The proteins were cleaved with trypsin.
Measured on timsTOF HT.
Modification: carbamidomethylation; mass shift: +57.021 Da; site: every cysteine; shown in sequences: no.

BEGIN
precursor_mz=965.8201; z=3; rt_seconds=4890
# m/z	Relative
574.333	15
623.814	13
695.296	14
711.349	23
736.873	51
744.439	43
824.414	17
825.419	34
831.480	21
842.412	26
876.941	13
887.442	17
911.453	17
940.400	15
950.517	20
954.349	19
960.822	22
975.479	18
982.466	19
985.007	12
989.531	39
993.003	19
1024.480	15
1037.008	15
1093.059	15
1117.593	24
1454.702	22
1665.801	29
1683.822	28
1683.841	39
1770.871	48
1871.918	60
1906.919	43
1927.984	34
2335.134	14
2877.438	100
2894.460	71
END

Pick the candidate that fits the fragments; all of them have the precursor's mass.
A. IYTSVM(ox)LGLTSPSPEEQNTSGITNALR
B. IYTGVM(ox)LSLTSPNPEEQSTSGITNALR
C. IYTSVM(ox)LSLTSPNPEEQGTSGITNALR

Answer: C
Compare the matched b and y ions: 6 for A, 3 for B and 17 for C.

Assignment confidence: 99%
Labelled peaks: 574.333: y5, 744.439: y7, 831.480: y8, 989.531: y10, 1117.593: y11, 623.814: y12++, 736.873: y14++, 1683.822: y16, 842.412: y16++, 1770.871: y17, 1871.918: y18, 993.003: y19++, 1093.059: y21++, 711.349: b6, 824.414: b7, 911.453: b8, 1906.919: b17, 1454.702: y14-H2O, 1665.801: y16-H2O, 876.941: y17-H2O++